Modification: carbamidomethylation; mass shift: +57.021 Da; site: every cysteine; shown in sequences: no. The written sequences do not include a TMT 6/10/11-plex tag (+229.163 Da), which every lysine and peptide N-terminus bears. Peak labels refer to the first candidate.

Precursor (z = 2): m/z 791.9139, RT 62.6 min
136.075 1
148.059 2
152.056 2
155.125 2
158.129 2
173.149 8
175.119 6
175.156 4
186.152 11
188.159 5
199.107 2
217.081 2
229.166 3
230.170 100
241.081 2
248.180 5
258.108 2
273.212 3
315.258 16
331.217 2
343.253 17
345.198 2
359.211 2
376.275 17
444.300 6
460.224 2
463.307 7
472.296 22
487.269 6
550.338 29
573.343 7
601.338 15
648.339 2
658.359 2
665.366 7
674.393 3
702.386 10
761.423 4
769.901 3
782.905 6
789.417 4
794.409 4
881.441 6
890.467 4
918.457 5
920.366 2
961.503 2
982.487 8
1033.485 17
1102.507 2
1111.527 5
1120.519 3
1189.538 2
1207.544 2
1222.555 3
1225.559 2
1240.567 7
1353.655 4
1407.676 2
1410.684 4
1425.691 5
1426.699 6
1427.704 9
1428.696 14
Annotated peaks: y1+ 376.275, y2+ 463.307, y3+ 550.338, y4+ 665.366, y5+ 794.409, y6+ 881.441, y7+ 982.487, y8+ 1111.527, y9+ 1240.567, b1+ 343.253, b2+ 472.296, b3+ 601.338, b4+ 702.386, b5+ 789.417, b6+ 918.457, b7+ 1033.485, b8+ 1120.519, b9+ 1207.544, y4-NH3+ 648.339, y9-H2O+ 1222.555, b8-H2O+ 1102.507, b9-H2O+ 1189.538, a1+ 315.258, a2+ 444.300, a3+ 573.343, a4+ 674.393, a5+ 761.423, a6+ 890.467, prec-H2O++ 782.905, int(SE) 217.081, intact tag 230.170
Top hit: LEQ(+0.98)TSEDSSK - 99%
Mods: deamidation on Q3
Elemental formula: C60[13C]8H113N13[15N]2O27
Error: -0.4 ppm
Cleavages seen: 9 of 9
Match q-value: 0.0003
Species: Homo sapiens
Neutral mass: 1581.813 Da
Order taken from the database: none

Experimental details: Sample source (organism): Homo sapiens. Conditions of this sample: strain: HuCCT1; material: biliary tract cancer cells; extract: whole proteome. The peptides come from proteins digested with trypsin. Mass spectrometer used: Q Exactive.